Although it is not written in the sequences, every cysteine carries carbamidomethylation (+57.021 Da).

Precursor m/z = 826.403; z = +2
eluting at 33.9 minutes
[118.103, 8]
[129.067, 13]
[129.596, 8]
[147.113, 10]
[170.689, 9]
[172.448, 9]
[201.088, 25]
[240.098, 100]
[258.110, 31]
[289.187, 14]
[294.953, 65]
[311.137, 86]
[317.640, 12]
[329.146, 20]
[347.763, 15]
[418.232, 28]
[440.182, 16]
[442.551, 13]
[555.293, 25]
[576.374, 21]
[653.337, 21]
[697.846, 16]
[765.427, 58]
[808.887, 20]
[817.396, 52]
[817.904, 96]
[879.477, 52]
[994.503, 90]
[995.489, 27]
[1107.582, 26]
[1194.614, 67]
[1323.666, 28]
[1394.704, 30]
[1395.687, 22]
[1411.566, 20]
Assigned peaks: 147.113: y1, 289.187: y3, 418.232: y4, 555.293: y5, 765.427: y7, 879.477: y8, 994.503: y9, 1107.582: y10, 1194.614: y11, 1323.666: y12, 1394.704: y13, 697.846: y13(2+), 258.110: b2, 329.146: b3, 653.337: y12-H2O(2+), 240.098: b2-H2O, 311.137: b3-H2O, 440.182: b4-H2O, 817.396: p-H2O(2+), 201.088: internal AE, 817.904: p-H2O(2+) isotope
Top candidate: EQAESIDNPLHEAAK [almost certain]
Modified residues: none | Chemical formula: C69H110N20O27 | Bond coverage: 11 of 14 | From protein: Osteoclast-stimulating factor 1 (OSTF1, Q92882) | Residues: 68-82 | Order taken from the database: E1-Q2, P9-L10

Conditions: Organism of origin: Homo sapiens. Fragmentation technique: HCD.